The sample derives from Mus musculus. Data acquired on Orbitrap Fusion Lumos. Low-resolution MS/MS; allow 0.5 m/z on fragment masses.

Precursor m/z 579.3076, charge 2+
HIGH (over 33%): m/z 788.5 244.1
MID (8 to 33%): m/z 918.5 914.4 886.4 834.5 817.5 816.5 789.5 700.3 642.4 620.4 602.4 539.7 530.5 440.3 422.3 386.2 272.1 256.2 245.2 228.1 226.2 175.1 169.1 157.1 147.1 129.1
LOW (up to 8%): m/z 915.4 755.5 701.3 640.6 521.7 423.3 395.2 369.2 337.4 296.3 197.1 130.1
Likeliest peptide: RVPS[+79.9663]PTPVPK - 95%
Modifications: phosphorylation on S4 | Chemical formula: C49H85N14O16P | Theoretical neutral mass: 1156.6006 Da | Error: +0.1 ppm | Intensity explained: 62% | Backbone bonds with an ion: 4 of 9 | Protein match: Serine/arginine repetitive matrix protein 2 (Srrm2, Q8BTI8) | Organism: Mus musculus | Stretches of unproven order: R1-V2, P3-T6, P7-V8
Fragment assignments: 129.1 [a1 or y1-H2O]; 147.1 [y1]; 226.2 [y2-H2O]; 228.1 [a2]; 244.1 [y2]; 256.2 [b2]; 422.3 [b4-H3PO4 or y4-H2O]; 440.3 [y4]; 530.5 [precursor-H3PO4^2]; 620.4 [b6-H3PO4 or y6-H2O]; 700.3 [b6-H2O]; 816.5 [b8-H3PO4]; 817.5 [b8-H3PO4 M+1]; 886.4 [a8]; 914.4 [b8]; 915.4 [b8 M+1]